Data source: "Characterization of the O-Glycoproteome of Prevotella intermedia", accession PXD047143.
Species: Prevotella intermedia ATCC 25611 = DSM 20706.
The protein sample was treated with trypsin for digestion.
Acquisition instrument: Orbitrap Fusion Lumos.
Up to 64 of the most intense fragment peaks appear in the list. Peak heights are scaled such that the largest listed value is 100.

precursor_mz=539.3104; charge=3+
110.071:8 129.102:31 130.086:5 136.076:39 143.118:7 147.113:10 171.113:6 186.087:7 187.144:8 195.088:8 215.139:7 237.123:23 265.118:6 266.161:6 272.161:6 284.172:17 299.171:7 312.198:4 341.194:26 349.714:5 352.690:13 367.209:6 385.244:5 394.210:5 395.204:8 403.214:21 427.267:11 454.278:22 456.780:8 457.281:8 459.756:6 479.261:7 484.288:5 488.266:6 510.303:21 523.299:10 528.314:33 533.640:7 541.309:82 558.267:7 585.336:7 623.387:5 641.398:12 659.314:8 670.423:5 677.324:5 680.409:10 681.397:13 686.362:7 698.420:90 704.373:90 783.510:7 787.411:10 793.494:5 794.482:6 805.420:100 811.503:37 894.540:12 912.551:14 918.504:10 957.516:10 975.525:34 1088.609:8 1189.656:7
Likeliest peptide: KNAITLGLTYSLGHK, 99%
Formula: C73H122N20O21 | Calculated monoisotopic mass: 1614.9093 Da | Error: +0.0 ppm | Share of listed intensity explained: 96% | Backbone bonds with an ion: 11 of 14 | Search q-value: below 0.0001 | Neutral mass: 1614.909 Da | Order not shown by the fragments: K1-I4
Marked peaks: 110.071 imm(H), 129.102 y1-H2O, 130.086 y1-NH3, 136.076 imm(Y), 143.118 internal-LG-CO, 147.113 y1, 171.113 internal-LG, 186.087 internal-NA, 187.144 internal-IT-CO, 195.088 internal-GH, 215.139 internal-IT, 237.123 internal-TY-CO, 265.118 internal-TY, 266.161 y2-H2O, 272.161 internal-TLG, 284.172 y2, 299.171 internal-NAI, 312.198 b6-H2O++, 341.194 y3, 349.714 b7++, 352.690 y6++, 385.244 internal-ITLG, 394.210 y7-H2O++, 395.204 internal-SLGH, 403.214 y7++, 427.267 b4, 454.278 y4, 456.780 b9++, 457.281 b9++ 13C, 459.756 y8++, 479.261 y9-H2O++, 488.266 y9++, 510.303 b5-H2O, 523.299 y5-H2O, 528.314 b5, 533.640 precursor-NH3+++, 541.309 y5, 623.387 b6-H2O, 641.398 b6, 670.423 a7, 680.409 b7-H2O, 681.397 b7-NH3, 686.362 y6-H2O, 698.420 b7, 704.373 y6, 783.510 a8, 787.411 y7-H2O, 793.494 b8-H2O, 794.482 b8-NH3, 805.420 y7, 811.503 b8, 894.540 b9-H2O, 912.551 b9, 918.504 y8, 957.516 y9-H2O, 975.525 y9, 1088.609 y10, 1189.656 y11